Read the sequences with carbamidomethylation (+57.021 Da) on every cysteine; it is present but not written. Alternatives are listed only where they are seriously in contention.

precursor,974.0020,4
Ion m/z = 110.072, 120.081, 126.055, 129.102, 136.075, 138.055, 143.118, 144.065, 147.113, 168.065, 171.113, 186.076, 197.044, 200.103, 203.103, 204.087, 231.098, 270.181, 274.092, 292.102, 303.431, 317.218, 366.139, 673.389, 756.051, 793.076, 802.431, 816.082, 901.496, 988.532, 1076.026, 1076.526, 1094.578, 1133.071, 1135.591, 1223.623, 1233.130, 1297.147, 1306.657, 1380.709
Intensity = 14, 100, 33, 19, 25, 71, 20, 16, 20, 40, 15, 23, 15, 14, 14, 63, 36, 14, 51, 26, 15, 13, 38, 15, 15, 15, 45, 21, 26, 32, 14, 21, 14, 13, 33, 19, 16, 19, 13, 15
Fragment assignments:
y1	147.113
y3	317.218
y6	673.389
y7	802.431
y8	901.496
y9	988.532
y10	1135.591
b2	231.098
b10	1094.578
b18^2+	1076.026
b20^3+	793.076
y1-H2O	129.102
b21-H2O^2+	1223.623
b22-H2O^2+	1297.147
a2	203.103
internal-AV-CO	143.118
internal-AV	171.113
immonium H	110.072
immonium F	120.081
immonium Y	136.075
b18^2+ isotope	1076.526
Candidate sequences:
1. TEVSTNHVLIYFEELTHHILSFFFSVEQDIAVK (90%)
PTMs: none; Calculated mass: 3891.9723 Da; Precursor error: +1.7 ppm; Share of listed intensity explained: 51%; Measured neutral mass: 3891.979 Da

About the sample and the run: Digestion: trypsin. Instrument used: Q Exactive HF-X.